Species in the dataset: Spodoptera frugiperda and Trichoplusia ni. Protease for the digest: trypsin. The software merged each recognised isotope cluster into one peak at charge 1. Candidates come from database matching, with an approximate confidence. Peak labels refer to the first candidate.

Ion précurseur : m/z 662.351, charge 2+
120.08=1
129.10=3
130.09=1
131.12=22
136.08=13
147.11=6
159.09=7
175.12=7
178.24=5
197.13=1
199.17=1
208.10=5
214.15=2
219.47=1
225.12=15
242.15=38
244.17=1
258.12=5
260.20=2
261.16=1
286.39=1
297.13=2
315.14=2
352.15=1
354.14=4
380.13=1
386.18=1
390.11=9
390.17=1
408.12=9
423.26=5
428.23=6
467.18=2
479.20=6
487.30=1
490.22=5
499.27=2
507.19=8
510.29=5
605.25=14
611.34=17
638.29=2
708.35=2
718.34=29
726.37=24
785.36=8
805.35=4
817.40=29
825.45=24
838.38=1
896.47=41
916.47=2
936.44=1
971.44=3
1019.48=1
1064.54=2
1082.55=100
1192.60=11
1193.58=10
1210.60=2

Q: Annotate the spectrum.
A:
* 129.10 = y1-H2O
* 130.09 = y1-NH3
* 136.08 = Imm-Y
* 147.11 = y1
* 159.09 = Imm-W
* 214.15 = a2
* 225.12 = b2-NH3
* 242.15 = b2
* 258.12 = internal-WA
* 260.20 = y2
* 315.14 = internal-QW
* 352.15 = internal-TSY
* 386.18 = internal-QWA
* 423.26 = y3
* 428.23 = b3
* 467.18 = internal-DTSY
* 499.27 = b4
* 510.29 = y4
* 611.34 = y5
* 726.37 = y6
* 825.45 = y7
* 896.47 = y8
* 1064.54 = y9-H2O
* 1082.55 = y9
* 1192.60 = y10-H2O
* 1193.58 = y10-NH3
* 1210.60 = y10

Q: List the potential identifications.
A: IQWAVDTSYIK (almost certain)

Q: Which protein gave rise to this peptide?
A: Retinal-specific ATP-binding cassette transporter-like isoform X1 (LOC113505221, A0A7E5WS46, Trichoplusia ni), residues 188 to 198.

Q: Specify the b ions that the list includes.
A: b2, b3 and b4.

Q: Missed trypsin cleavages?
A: Missed cleavages: none.

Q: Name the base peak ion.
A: m/z 1082.55: y9, the last 9 residues (WAVDTSYIK), charge 1+.